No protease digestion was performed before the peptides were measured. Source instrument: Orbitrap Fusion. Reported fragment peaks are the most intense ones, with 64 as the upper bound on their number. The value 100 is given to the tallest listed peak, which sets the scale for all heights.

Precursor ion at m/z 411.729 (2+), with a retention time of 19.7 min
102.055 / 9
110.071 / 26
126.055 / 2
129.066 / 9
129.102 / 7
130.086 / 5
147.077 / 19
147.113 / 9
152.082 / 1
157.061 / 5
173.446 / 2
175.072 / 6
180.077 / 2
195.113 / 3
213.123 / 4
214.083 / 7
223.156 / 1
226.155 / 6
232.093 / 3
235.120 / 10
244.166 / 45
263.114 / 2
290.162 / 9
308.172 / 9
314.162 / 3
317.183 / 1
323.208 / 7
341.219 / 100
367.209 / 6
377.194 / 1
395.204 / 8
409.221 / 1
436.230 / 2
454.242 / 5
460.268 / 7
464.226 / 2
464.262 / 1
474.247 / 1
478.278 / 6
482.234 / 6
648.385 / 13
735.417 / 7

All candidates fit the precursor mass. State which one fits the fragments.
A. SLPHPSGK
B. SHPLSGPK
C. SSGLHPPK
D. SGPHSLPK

C, SSGLHPPK. Match counts for b and y ions: 2 for A, 3 for B, 9 for C and 3 for D.

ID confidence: secure
Ion assignments: 110.071: immonium H | 129.102: y1-H2O | 130.086: y1-NH3 | 147.077: a2 | 147.113: y1 | 157.061: b2-H2O | 175.072: b2 | 195.113: int PP | 214.083: b3-H2O | 226.155: y2-H2O | 232.093: b3 | 235.120: int HP | 244.166: y2 | 308.172: int GLH | 323.208: y3-H2O | 341.219: y3 | 395.204: int SGLH | 454.242: a5 | 460.268: y4-H2O | 464.226: b5-H2O | 478.278: y4 | 482.234: b5 | 648.385: y6 | 735.417: y7